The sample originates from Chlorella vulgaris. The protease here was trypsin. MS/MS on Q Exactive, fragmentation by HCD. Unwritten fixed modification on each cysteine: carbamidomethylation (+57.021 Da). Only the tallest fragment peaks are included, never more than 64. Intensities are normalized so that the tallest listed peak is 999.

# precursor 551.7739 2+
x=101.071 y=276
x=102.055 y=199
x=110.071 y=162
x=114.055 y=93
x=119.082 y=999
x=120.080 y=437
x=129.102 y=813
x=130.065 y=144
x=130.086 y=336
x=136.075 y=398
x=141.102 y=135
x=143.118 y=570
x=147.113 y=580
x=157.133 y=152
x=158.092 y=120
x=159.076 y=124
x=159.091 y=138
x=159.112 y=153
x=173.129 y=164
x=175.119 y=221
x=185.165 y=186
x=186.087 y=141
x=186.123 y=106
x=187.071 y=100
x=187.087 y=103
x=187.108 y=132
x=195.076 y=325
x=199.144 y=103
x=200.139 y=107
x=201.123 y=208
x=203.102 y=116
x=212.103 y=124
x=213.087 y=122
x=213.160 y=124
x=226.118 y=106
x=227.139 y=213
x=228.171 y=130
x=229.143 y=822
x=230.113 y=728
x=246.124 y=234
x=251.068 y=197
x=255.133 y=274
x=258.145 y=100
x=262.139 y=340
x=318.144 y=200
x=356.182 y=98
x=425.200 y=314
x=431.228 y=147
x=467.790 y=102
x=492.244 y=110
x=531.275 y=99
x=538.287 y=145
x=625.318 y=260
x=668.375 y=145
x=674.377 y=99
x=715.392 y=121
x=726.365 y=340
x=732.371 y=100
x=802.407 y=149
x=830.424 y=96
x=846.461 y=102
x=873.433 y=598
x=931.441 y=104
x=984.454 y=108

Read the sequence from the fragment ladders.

At charge 2+, a precursor m/z of 551.7739 gives a neutral mass of 1101.533 Da.

Reading the y ions from the C-terminus, with water plus a proton (19.018) as the start:
y1 147.113: +128.095 = K
y2 262.139: +115.026 = D
y3 425.200: +163.061 = Y
y4 538.287: +113.087 = L/I
y5 625.318: +87.031 = S
y6 726.365: +101.047 = T
y7 873.433: +147.068 = F
What remains between the final y ion and the whole peptide (MH+)? 229.11 = a mass that would fit Q + T

Together the steps give {229.11}FTSLYDK, with each open stretch written as its mass. L = Leu or Ile.

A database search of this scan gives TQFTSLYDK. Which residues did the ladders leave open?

229.11 Da is TQ, whose residues add up to 229.106.
Peptide mass: 1101.534 Da (calculated).

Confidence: very strong
Annotated peaks: 101.071 is immonium Q; 120.080 is immonium F; 129.102 is y1-H2O; 130.086 is y1-NH3; 136.075 is immonium Y; 147.113 is y1; 212.103 is b2-H2O; 213.087 is b2-NH3; 230.113 is b2; 262.139 is y2; 425.200 is y3; 492.244 is y8-H2O++; 538.287 is y4; 625.318 is y5; 726.365 is y6; 873.433 is y7